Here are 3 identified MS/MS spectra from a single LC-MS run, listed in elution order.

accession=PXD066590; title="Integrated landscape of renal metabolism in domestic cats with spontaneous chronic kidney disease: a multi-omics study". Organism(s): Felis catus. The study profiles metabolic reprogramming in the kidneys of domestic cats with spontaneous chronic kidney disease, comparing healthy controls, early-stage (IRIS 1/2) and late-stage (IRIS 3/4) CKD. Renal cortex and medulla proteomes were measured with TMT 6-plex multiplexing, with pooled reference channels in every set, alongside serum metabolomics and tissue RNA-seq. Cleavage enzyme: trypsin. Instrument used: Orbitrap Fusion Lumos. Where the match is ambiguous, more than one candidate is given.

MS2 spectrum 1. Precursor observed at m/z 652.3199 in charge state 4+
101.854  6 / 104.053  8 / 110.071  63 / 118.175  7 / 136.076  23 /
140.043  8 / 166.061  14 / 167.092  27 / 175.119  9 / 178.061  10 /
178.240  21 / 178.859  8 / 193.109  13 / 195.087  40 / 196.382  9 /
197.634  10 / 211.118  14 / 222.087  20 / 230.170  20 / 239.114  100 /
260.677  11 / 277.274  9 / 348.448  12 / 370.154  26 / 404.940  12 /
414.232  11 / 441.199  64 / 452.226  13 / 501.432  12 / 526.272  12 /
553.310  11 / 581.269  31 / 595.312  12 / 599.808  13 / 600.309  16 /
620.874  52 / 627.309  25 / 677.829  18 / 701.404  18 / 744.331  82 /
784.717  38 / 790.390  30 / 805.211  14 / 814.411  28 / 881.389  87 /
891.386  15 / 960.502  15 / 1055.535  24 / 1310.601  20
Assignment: THMQDLK(tmt)DVTNNVHYENYR
Match confidence: good, 90%
Cleavages seen: 8 of 18
Observed mass: 2605.250 Da
Assignments:
101.854  6 [?] / 104.053  8 [imm. M] / 110.071  63 [imm. H] / 118.175  7 [?] / 136.076  23 [imm. Y] /
140.043  8 [?] / 166.061  14 [?] / 167.092  27 [?] / 175.119  9 [y1] / 178.061  10 [?] /
178.240  21 [?] / 178.859  8 [?] / 193.109  13 [?] / 195.087  40 [?] / 196.382  9 [?] /
197.634  10 [?] / 211.118  14 [a2] / 222.087  20 [?] / 230.170  20 [tag ion] / 239.114  100 [b2] /
260.677  11 [?] / 277.274  9 [?] / 348.448  12 [?] / 370.154  26 [b3] / 404.940  12 [?] /
414.232  11 [?] / 441.199  64 [y6++] / 452.226  13 [y3] / 501.432  12 [?] / 526.272  12 [?] /
553.310  11 [?] / 581.269  31 [y4] / 595.312  12 [?] / 599.808  13 [b8++] / 600.309  16 [b8++ isotope] /
620.874  52 [?] / 627.309  25 [?] / 677.829  18 [?] / 701.404  18 [int(DLK(tmt)D)] / 744.331  82 [y5] /
784.717  38 [?] / 790.390  30 [?] / 805.211  14 [?] / 814.411  28 [?] / 881.389  87 [y6] /
891.386  15 [?] / 960.502  15 [?] / 1055.535  24 [?] / 1310.601  20 [?]

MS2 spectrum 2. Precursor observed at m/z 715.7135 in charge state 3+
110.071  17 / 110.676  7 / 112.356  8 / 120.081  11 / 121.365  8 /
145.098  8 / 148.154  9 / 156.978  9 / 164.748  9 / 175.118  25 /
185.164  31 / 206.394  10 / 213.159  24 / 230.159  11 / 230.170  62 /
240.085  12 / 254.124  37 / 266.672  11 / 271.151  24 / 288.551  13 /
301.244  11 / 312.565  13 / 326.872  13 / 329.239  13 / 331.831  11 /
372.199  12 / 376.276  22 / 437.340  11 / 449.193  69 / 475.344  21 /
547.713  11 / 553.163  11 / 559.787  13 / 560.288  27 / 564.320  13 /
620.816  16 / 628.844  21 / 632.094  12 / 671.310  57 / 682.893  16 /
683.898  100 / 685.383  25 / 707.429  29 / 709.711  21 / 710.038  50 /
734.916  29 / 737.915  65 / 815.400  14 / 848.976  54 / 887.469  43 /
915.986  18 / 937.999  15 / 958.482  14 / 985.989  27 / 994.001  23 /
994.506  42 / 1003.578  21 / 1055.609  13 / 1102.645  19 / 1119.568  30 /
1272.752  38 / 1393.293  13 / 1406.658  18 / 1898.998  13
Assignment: NRTPSDVK(tmt)ELVLDNC(cam)R
Match confidence: firm, 99%
Cleavages seen: 9 of 15
Observed mass: 2144.119 Da
Assignments:
110.071  17 [?] / 110.676  7 [?] / 112.356  8 [?] / 120.081  11 [?] / 121.365  8 [?] /
145.098  8 [?] / 148.154  9 [?] / 156.978  9 [?] / 164.748  9 [?] / 175.118  25 [y1] /
185.164  31 [?] / 206.394  10 [?] / 213.159  24 [?] / 230.159  11 [?] / 230.170  62 [tag ion] /
240.085  12 [?] / 254.124  37 [b2-NH3] / 266.672  11 [?] / 271.151  24 [b2] / 288.551  13 [?] /
301.244  11 [?] / 312.565  13 [?] / 326.872  13 [?] / 329.239  13 [?] / 331.831  11 [?] /
372.199  12 [b3] / 376.276  22 [?] / 437.340  11 [?] / 449.193  69 [y3] / 475.344  21 [?] /
547.713  11 [?] / 553.163  11 [?] / 559.787  13 [?] / 560.288  27 [?] / 564.320  13 [b8++] /
620.816  16 [?] / 628.844  21 [b9++] / 632.094  12 [?] / 671.310  57 [b6] / 682.893  16 [?] /
683.898  100 [?] / 685.383  25 [b10++] / 707.429  29 [?] / 709.711  21 [parent-H2O+++] / 710.038  50 [parent-NH3+++] /
734.916  29 [b11++] / 737.915  65 [y10++] / 815.400  14 [?] / 848.976  54 [b13++] / 887.469  43 [y13++] /
915.986  18 [?] / 937.999  15 [y14++] / 958.482  14 [?] / 985.989  27 [?] / 994.001  23 [?] /
994.506  42 [?] / 1003.578  21 [?] / 1055.609  13 [?] / 1102.645  19 [?] / 1119.568  30 [?] /
1272.752  38 [?] / 1393.293  13 [?] / 1406.658  18 [?] / 1898.998  13 [?]

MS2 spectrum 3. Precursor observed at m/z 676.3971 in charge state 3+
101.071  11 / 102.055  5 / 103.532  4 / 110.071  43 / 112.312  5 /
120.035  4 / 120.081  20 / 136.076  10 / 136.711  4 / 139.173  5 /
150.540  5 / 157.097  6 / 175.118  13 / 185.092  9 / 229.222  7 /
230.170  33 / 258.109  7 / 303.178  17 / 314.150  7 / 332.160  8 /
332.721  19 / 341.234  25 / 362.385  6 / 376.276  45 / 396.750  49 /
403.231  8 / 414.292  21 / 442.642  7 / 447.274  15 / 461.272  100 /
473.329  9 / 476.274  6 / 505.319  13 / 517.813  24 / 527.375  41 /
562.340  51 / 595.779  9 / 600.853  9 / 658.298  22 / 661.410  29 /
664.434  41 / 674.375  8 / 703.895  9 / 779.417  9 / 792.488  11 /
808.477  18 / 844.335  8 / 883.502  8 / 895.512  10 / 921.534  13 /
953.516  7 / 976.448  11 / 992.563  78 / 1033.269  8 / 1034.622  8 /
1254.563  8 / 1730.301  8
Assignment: (tmt)-ALLHQELPSFVGEK(tmt) with an M+1 precursor
Match confidence: firm, 99%
Cleavages seen: 12 of 13
Observed mass: 2026.169 Da (M+1 peak)
Assignments:
101.071  11 [imm. Q] / 102.055  5 [imm. E] / 103.532  4 [?] / 110.071  43 [imm. H] / 112.312  5 [?] /
120.035  4 [?] / 120.081  20 [imm. F] / 136.076  10 [?] / 136.711  4 [?] / 139.173  5 [?] /
150.540  5 [?] / 157.097  6 [int(VG)] / 175.118  13 [?] / 185.092  9 [int(PS)] / 229.222  7 [?] /
230.170  33 [tag ion] / 258.109  7 [int(QE)] / 303.178  17 [?] / 314.150  7 [int(PSF-H2O)] / 332.160  8 [int(PSF)] /
332.721  19 [b4++] / 341.234  25 [?] / 362.385  6 [?] / 376.276  45 [y1] / 396.750  49 [b5++] /
403.231  8 [?] / 414.292  21 [b2] / 442.642  7 [?] / 447.274  15 [?] / 461.272  100 [b6++] /
473.329  9 [?] / 476.274  6 [?] / 505.319  13 [y2] / 517.813  24 [b7++] / 527.375  41 [b3] /
562.340  51 [y3] / 595.779  9 [?] / 600.853  9 [b9-H2O++] / 658.298  22 [?] / 661.410  29 [y4] /
664.434  41 [b4] / 674.375  8 [?] / 703.895  9 [?] / 779.417  9 [?] / 792.488  11 [b5] /
808.477  18 [y5] / 844.335  8 [?] / 883.502  8 [?] / 895.512  10 [y6] / 921.534  13 [b6] /
953.516  7 [?] / 976.448  11 [?] / 992.563  78 [y7] / 1033.269  8 [?] / 1034.622  8 [b7] /
1254.563  8 [?] / 1730.301  8 [?]